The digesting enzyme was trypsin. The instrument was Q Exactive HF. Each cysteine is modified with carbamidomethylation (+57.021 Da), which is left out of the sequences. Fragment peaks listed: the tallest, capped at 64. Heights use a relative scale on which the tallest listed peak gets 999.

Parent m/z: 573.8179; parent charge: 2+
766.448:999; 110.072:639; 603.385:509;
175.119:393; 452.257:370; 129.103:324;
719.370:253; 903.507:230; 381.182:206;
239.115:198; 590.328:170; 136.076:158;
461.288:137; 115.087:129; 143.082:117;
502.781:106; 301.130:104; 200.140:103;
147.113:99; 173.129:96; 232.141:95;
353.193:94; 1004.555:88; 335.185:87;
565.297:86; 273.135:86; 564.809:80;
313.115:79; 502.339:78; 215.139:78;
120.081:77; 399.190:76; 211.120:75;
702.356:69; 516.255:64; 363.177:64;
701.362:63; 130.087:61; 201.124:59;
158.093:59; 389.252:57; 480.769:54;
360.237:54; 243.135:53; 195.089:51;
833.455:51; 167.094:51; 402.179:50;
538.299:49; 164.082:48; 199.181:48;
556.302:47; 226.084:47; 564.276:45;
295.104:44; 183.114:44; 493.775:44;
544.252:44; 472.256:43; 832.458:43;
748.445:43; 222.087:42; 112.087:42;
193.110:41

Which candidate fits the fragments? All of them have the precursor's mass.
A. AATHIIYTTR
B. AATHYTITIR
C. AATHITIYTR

Answer: B

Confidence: near certain
Matched peaks:
  175.119 y1
  389.252 y3
  502.339 y4
  603.385 y5
  766.448 y6
  903.507 y7
  452.257 y7(2+)
  1004.555 y8
  502.781 y8(2+)
  538.299 y9(2+)
  143.082 b2
  544.252 b5
  158.093 y1-NH3
  493.775 y8-H2O(2+)
  363.177 b4-H2O
  115.087 a2
  516.255 a5
  564.809 precursor-H2O(2+)
  211.120 int(TH-CO)
  215.139 int(TI)
  239.115 int(TH)
  273.135 int(HY-CO)
  301.130 int(HY)
  402.179 int(THY)
  110.072 immonium H
  112.087 immonium R-NH3
  136.076 immonium Y